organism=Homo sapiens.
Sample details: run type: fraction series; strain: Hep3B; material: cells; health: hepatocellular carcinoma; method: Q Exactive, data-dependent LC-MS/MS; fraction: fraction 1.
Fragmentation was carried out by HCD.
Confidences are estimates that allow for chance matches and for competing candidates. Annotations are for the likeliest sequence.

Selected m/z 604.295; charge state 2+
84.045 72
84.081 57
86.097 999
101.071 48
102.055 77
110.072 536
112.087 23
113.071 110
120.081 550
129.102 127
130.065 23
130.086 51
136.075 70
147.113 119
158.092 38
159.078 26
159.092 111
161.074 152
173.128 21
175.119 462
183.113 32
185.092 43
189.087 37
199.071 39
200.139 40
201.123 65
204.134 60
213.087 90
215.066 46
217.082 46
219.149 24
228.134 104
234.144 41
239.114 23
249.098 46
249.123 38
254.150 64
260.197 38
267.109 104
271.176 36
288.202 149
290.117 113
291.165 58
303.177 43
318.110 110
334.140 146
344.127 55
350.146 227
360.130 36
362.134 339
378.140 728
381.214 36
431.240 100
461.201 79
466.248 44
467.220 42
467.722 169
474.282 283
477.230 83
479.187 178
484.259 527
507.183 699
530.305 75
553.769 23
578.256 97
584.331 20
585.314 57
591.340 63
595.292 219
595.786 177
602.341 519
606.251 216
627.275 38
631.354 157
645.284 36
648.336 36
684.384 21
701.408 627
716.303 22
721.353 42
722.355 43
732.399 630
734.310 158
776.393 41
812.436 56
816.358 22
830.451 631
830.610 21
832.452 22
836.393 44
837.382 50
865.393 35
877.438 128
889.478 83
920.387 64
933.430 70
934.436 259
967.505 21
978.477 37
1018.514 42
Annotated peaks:
m/z 175.119: y1 +R
m/z 288.202: y2 +L
m/z 474.282: y3 +W
m/z 602.341: y4 +Q
m/z 701.408: y5 +V
m/z 830.451: y6 +E
m/z 967.505: y7 +H
m/z 484.259: y7^2+
m/z 378.140: b3 +(-17.03)-QEH
m/z 507.183: b4 +E
m/z 606.251: b5 +V
m/z 734.310: b6 +Q
m/z 920.387: b7 +W
m/z 158.092: y1-NH3
m/z 271.176: y2-NH3
m/z 584.331: y4-H2O
m/z 585.314: y4-NH3
m/z 684.384: y5-NH3
m/z 812.436: y6-H2O
m/z 360.130: b3-H2O
m/z 716.303: b6-H2O
m/z 84.045: a1
m/z 213.087: a2
m/z 350.146: a3
m/z 479.187: a4
m/z 578.256: a5
m/z 595.292: p-H2O^2+
m/z 595.786: p-NH3^2+
m/z 200.139: int VQ-CO
m/z 228.134: int VQ
m/z 239.114: int EH-CO
m/z 249.098: int EH-H2O
m/z 267.109: int EH
m/z 86.097: imm L/I
m/z 101.071: imm Q
m/z 102.055: imm E
m/z 110.072: imm H
m/z 112.087: imm R-NH3
m/z 159.092: imm W
Likeliest peptide: (-17.03)-QEHEVQWLR (confidence 99%)
Modifications: cyclisation to pyroglutamate on the N-terminus
Calculated monoisotopic mass: 1206.5782 Da
Intensity explained: 62%
Taxon: Homo sapiens
Precursor neutral mass: 1206.575 Da
Stretches of unproven order: Q1-E2